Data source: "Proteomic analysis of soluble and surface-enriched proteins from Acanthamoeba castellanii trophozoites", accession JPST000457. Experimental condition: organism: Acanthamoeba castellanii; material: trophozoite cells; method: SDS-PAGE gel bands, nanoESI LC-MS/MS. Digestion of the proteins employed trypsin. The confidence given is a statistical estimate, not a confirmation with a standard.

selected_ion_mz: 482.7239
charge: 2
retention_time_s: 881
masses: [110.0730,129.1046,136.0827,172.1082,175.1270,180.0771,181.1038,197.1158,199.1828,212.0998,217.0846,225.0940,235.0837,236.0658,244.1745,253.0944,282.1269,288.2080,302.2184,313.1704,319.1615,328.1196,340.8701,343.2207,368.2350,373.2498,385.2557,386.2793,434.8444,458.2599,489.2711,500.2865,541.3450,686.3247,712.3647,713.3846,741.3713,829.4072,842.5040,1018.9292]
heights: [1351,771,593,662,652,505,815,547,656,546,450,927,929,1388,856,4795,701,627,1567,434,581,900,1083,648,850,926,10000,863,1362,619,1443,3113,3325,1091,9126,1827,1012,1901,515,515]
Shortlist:
1) DHPDDPVR(+14.02) - 90%
PTMs: methylation on R8
Precursor error: -8.0 ppm
Matched intensity: 51%
Backbone bonds with an ion: 4 of 7
Precursor neutral mass: 963.433 Da
Order not shown by the fragments: D1-H2, P3-D4, V7-R8
Peak assignments:
* 385.26 = y3
* 712.36 = y6
* 253.09 = b2
* 500.29 = y4
* 110.07 = Imm-H
* 235.08 = b2-H2O
* 368.24 = y3-NH3
* 172.11 = y1-NH3
* 288.21 = y2